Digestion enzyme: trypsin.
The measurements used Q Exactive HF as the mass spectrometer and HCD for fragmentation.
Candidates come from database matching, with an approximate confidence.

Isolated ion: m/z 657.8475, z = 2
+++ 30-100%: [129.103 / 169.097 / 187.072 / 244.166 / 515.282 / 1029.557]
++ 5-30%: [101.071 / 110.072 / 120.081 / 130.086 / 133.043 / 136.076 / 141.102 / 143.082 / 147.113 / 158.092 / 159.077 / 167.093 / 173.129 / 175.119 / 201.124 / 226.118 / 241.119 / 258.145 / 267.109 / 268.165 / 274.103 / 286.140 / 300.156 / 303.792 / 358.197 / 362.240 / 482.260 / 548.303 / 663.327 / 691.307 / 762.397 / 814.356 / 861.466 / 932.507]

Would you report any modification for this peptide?
Modifications to report: none.

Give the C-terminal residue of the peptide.
K (lysine).

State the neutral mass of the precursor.
1313.680 Da. Working: subtract the proton mass 1.00728 from the m/z, then multiply by 2.

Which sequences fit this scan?
- DAVPAVVDGESKK (secure)

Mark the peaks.
147.113	y1 +K
362.240	y3 +SK
548.303	y5 +GE
663.327	y6 +D
762.397	y7 +V
861.466	y8 +V
932.507	y9 +A
1029.557	y10 +P
515.282	y10^2
187.072	b2 +DA
286.140	b3 +V
129.103	y1-18
130.086	y1-17
159.077	a2
258.145	a3
141.102	internal PA-28
169.097	internal PA
268.165	internal AVP
274.103	internal GES
482.260	internal PAVVD